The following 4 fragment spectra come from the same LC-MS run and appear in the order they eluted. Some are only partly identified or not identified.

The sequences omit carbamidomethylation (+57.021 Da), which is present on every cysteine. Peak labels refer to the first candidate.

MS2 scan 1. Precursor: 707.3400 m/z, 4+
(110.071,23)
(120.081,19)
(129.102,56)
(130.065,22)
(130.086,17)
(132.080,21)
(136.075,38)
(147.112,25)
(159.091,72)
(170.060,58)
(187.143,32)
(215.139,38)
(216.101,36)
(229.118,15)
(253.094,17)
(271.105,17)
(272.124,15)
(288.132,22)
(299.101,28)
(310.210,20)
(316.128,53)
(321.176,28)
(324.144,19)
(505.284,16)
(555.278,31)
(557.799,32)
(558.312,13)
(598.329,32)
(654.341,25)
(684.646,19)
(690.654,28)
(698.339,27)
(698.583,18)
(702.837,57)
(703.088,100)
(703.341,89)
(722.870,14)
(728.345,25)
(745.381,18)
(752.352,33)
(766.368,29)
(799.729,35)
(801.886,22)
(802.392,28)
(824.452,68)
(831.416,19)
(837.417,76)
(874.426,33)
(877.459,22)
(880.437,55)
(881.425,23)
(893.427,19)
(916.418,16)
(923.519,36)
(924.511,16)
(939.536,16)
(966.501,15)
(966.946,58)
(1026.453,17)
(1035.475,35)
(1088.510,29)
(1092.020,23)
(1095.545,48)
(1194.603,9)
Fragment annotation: 147.11 y1 | 321.18 y3 | 752.35 y13²⁺ | 801.89 y14²⁺ | 916.42 y16²⁺ | 966.95 y17²⁺ | 1035.48 y18²⁺ | 690.65 y18³⁺ | 1092.02 y19²⁺ | 728.35 y19³⁺ | 799.73 y21³⁺ | 837.42 y22³⁺ | 880.44 y23³⁺ | 316.13 b2 | 129.10 y1-H2O | 130.09 y1-NH3 | 288.13 a2 | 702.84 prec-NH3⁴⁺ | 110.07 Imm-H | 159.09 Imm-W | 703.09 prec-NH3⁴⁺+i | 703.34 prec-NH3⁴⁺+2i | 802.39 y14²⁺+i
Top candidate: WELTILHTNDVHSRLEQTSEDSSK picked at isotope +1
Estimated probability: 90%

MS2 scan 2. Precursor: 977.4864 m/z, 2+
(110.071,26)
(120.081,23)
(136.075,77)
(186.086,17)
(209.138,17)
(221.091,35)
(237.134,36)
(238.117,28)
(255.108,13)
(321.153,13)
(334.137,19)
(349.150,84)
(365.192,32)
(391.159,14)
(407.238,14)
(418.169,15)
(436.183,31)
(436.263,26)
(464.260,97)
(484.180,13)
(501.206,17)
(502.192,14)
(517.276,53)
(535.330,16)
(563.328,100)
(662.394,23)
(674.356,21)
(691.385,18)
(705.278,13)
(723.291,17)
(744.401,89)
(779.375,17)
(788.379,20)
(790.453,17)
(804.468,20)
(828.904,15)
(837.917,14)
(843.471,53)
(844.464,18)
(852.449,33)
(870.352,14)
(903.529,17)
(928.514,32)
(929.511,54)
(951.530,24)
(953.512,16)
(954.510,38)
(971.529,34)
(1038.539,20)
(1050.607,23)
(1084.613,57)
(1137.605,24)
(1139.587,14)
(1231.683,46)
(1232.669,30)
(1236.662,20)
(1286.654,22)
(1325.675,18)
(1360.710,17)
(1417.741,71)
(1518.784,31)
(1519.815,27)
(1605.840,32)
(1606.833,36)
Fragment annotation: 517.28 y4 | 744.40 y7 | 843.47 y8 | 971.53 y9 | 1084.61 y10 | 1231.68 y11 | 1360.71 y12 | 1417.74 y13 | 1518.78 y14 | 221.09 b2 | 349.15 b3 | 436.18 b4 | 723.29 b7 | 870.35 b8 | 954.51 y9-NH3 | 418.17 b4-H2O | 705.28 b7-H2O | 779.38 b15-NH3²⁺ | 828.90 b16-NH3²⁺ | 321.15 a3 | 186.09 internal GQ | 209.14 internal HV-CO | 237.13 internal HV | 334.14 internal GEF | 365.19 internal GGIH | 407.24 internal GIHV | 110.07 Imm-H | 120.08 Imm-F | 136.08 Imm-Y
Top candidate: YGQSTGEFLQVGGIHVVY
Estimated probability: 99%

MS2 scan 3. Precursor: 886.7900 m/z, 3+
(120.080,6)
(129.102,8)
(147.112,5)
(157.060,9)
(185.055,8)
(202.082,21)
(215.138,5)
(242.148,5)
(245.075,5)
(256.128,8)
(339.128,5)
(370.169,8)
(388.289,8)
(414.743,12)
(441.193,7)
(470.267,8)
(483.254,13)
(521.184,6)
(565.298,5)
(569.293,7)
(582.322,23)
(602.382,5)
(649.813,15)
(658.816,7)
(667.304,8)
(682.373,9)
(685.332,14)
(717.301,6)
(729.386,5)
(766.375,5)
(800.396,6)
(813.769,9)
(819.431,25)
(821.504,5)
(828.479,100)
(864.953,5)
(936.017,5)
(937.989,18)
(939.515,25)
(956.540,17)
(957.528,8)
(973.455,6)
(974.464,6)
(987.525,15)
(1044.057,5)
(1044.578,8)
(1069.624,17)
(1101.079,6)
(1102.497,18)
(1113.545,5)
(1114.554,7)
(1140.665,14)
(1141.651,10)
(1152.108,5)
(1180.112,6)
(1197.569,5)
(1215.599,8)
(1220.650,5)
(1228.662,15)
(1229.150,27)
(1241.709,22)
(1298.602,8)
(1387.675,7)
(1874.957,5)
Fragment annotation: 147.11 y1 | 388.29 y3 | 602.38 y5 | 828.48 y7 | 414.74 y7²⁺ | 956.54 y8 | 1069.62 y9 | 1140.67 y10 | 1241.71 y11 | 1874.96 y16 | 937.99 y16²⁺ | 987.53 y17²⁺ | 1044.06 y18²⁺ | 1101.08 y19²⁺ | 1180.11 y21²⁺ | 1228.66 y22²⁺ | 819.43 y22³⁺ | 202.08 b2 | 129.10 y1-H2O | 939.52 y8-NH3 | 470.27 y8-NH3²⁺ | 185.06 b2-NH3 | 339.13 b4-NH3 | 667.30 b7-NH3 | 766.38 b8-NH3 | 215.14 internal IT | 242.15 internal LQ | 245.08 internal ED | 256.13 internal PGT | 370.17 internal NPGT | 441.19 internal PEVD | 483.25 internal PGTNL | 521.18 internal FEDE | 569.29 internal PEVDK | 582.32 internal PGTNLV | 682.37 internal PEVDKL | 120.08 Imm-F
Top candidate: SNPGTNLVFEDEITALQPEVDKLK picked at isotope +1
Estimated probability: 80%
Lower-ranked matches: SNPGTN[Deamidated]LVFEDEITALQPEVDKLK (5%); another sequence or form (15%)

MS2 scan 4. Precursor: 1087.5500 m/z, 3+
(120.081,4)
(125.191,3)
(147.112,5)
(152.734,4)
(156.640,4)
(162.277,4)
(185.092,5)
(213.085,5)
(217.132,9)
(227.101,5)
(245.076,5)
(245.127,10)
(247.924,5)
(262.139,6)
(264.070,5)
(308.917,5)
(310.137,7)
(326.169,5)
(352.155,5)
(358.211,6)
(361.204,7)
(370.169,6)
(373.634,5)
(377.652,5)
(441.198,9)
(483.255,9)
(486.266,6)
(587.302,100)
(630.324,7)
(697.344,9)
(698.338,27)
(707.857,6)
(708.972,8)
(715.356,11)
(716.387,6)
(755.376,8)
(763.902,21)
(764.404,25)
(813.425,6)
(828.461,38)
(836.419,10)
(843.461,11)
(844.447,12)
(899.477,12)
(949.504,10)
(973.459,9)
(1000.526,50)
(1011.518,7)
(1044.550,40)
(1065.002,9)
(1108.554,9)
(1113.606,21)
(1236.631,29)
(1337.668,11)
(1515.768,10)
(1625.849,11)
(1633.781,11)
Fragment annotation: 147.11 y1 | 262.14 y2 | 361.20 y3 | 587.30 y5 | 715.36 y6 | 899.48 y8 | 1000.53 y9 | 1113.61 y10 | 1633.78 y14 | 1337.67 b24²⁺ | 697.34 y6-H2O | 698.34 y6-NH3 | 185.09 b3-H2O²⁺ | 217.13 internal PF-CO | 227.10 internal PE | 245.08 internal ED | 245.13 internal PF | 326.17 internal PEV | 358.21 internal PFL | 370.17 internal NPGT | 441.20 internal PEVD | 483.26 internal PGTNL | 120.08 Imm-F
Top candidate: [Acetyl]-SKETPFLSNPGTNLVFEDEITALQPEVDK
Estimated probability: 90%

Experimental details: Origin (species): Homo sapiens. Precursors were fragmented using HCD.